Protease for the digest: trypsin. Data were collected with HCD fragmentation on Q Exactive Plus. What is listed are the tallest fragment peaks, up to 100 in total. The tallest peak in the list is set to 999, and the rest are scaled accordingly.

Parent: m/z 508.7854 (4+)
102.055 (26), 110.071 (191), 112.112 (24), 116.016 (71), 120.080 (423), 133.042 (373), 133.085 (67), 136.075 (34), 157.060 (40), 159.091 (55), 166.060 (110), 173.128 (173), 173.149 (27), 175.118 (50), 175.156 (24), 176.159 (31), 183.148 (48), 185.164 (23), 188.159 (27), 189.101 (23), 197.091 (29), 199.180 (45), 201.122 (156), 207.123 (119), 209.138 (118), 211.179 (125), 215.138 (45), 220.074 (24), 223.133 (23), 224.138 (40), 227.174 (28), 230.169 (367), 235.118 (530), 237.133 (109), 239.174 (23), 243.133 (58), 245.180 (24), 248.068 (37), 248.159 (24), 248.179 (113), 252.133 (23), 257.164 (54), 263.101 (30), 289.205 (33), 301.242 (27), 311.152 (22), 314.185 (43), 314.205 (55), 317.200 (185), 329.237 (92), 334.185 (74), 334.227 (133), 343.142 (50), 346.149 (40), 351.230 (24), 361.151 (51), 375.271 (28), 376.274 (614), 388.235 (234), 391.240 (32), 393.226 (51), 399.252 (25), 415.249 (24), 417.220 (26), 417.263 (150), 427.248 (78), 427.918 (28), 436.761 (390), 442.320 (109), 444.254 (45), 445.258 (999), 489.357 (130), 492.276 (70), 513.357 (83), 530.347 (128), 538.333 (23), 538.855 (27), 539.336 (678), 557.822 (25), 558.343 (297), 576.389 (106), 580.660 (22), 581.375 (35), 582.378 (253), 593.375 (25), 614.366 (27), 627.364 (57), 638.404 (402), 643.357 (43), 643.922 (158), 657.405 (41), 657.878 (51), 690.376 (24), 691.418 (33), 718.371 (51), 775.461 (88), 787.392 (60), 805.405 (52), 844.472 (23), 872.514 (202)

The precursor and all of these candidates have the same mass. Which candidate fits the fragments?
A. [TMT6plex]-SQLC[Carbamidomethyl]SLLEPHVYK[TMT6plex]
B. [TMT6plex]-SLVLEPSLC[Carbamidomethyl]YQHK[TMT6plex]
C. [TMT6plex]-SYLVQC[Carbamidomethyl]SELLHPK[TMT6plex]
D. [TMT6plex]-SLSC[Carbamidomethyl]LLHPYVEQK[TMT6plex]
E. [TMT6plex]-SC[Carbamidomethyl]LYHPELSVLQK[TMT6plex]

Candidate A. Matches (b and y ions) = 15 for A, 2 for B, 2 for C, 2 for D and 2 for E.

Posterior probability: 0.99
Labelled peaks: 376.274 [y1+] | 539.336 [y2+] | 638.404 [y3+] | 775.461 [y4+] | 388.235 [y4++] | 872.514 [y5+] | 436.761 [y5++] | 557.822 [y7++] | 614.366 [y8++] | 657.878 [y9++] | 317.200 [b1+] | 445.258 [b2+] | 558.343 [b3+] | 718.371 [b4+] | 805.405 [b5+] | 492.276 [y6-H2O++] | 427.248 [b2-H2O+] | 787.392 [b5-H2O+] | 289.205 [a1+] | 417.263 [a2+] | 530.347 [a3+] | 690.376 [a4+] | 173.128 [int. SL-CO] | 199.180 [int. LL-CO] | 201.122 [int. SL] | 207.123 [int. PH-CO] | 209.138 [int. HV-CO] | 215.138 [int. LE-CO] | 220.074 [int. C[Carbamidomethyl]S-CO] | 227.174 [int. LL] | 235.118 [int. PH] | 237.133 [int. HV] | 243.133 [int. LE] | 248.068 [int. C[Carbamidomethyl]S] | 314.205 [int. SLL] | 334.185 [int. PHV] | 343.142 [int. LC[Carbamidomethyl]S-H2O] | 361.151 [int. LC[Carbamidomethyl]S] | 102.055 [imm. E] | 110.071 [imm. H] | 133.042 [imm. C(cam)] | 136.075 [imm. Y] | 230.169 [intact tag]